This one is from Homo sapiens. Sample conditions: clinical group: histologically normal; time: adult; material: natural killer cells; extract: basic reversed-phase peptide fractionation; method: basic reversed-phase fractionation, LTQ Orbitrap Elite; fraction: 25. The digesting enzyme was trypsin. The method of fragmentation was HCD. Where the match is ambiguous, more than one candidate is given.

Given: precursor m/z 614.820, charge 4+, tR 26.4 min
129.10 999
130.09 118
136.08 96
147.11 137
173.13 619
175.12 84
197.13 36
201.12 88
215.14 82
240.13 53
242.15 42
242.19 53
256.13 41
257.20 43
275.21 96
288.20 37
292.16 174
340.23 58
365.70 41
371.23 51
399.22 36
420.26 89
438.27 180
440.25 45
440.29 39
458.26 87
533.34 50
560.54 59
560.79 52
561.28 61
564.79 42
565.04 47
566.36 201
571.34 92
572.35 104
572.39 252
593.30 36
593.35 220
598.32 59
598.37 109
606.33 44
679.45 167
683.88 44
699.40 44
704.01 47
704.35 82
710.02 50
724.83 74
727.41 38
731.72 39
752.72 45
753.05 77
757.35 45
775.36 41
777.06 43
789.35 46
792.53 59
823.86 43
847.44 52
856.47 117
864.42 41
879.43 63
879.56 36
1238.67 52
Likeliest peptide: SLKELQEM[Oxidation]DKDDESLIKYKK (very strong)
Modified residues: oxidation on M8; Cleavages seen: 15 of 19; Measured neutral mass: 2455.251 Da; Stretches of unproven order: S1-L2, E7-D9
Ions assigned: 147.11 is y1; 275.21 is y2; 438.27 is y3; 566.36 is y4; 679.45 is y5; 340.23 is y5++; 792.53 is y6; 879.56 is y7; 440.29 is y7++; 1238.67 is y10; 683.88 is y11++; 879.43 is y14++; 710.02 is y17+++; 752.72 is y18+++; 564.79 is y18++++; 201.12 is b2; 458.26 is b4; 571.34 is b5; 699.40 is b6; 724.83 is b12++; 789.35 is b13++; 129.10 is y1-H2O; 130.09 is y1-NH3; 257.20 is y2-H2O; 420.26 is y3-H2O; 440.25 is b4-H2O; 823.86 is b14-H2O++; 173.13 is a2; 242.15 is internal-LQ; 242.19 is internal-LK; 292.16 is internal-KY; 371.23 is internal-LKE; 533.34 is internal-IKYK; 136.08 is imm(Y); 565.04 is y18++++ isotope; 753.05 is y18+++ isotope